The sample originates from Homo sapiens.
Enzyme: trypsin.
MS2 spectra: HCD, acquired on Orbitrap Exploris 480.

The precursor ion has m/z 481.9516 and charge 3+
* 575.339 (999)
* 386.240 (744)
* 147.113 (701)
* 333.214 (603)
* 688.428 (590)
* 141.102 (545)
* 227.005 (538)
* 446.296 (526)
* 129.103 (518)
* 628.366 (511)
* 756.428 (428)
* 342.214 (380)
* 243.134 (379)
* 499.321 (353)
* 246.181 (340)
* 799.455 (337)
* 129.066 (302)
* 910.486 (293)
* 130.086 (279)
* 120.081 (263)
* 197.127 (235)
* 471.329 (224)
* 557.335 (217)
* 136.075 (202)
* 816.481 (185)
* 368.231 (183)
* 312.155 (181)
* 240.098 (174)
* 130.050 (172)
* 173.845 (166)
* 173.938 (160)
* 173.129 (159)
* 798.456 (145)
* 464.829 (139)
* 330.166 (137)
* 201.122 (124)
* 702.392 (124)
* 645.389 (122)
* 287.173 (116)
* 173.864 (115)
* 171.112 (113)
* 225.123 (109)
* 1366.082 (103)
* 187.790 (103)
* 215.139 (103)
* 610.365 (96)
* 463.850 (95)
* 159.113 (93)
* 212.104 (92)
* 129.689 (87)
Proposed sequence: [Carbamidomethyl]-KTVLEQLELSVK (confidence 60%); alternatively K[Carbamidomethyl]TVLEQLELSVK (confidence 15%)
Precursor neutral mass: 1442.833 Da
Annotation (first sequence): y(1) 147.113, y(2) 246.181, y(3) 333.214, y(4) 446.296, y(5) 575.339, y(6) 688.428, y(7) 816.481, b(2) 287.173, b(3) 386.240, b(4) 499.321, b(5) 628.366, b(6) 756.428, y(1)-H2O 129.103, y(1)-NH3 130.086, y(4)-NH3^2 215.139, y(5)-H2O 557.335, y(7)-NH3 799.455, b(3)-H2O 368.231, a(4) 471.329, internal TV-CO 173.129, internal TV 201.122, internal LE-H2O 225.123, internal LE 243.134, internal ELS-H2O 312.155, internal ELS 330.166